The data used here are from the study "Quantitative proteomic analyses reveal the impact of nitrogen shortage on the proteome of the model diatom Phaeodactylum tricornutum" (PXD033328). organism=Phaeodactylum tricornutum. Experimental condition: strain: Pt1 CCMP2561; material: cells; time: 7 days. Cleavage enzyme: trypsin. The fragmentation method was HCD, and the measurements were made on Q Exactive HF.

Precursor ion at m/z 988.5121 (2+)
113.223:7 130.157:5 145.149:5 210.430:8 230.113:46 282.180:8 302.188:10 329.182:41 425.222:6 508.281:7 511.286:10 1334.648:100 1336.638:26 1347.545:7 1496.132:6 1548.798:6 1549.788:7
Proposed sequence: TQVVTIPGAGFGPGGEGYLR [90%]
Molecular formula: C89H138N24O27
Error: -3.4 ppm
Explained intensity: 65%
Cleavages seen: 3 of 19
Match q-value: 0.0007
Source protein: Aminotransferase class I/classII large domain-containing protein (PHATRDRAFT_22909, B7G959)
Location: 402-421
Taxon: Phaeodactylum tricornutum
Precursor neutral mass: 1975.010 Da
Order not fixed by the main ion series: T1-Q2, V4-I6, P7-R20
Ion assignments: 230.113: b2 | 329.182: b3 | 511.286: b5-H2O | 1334.648: y14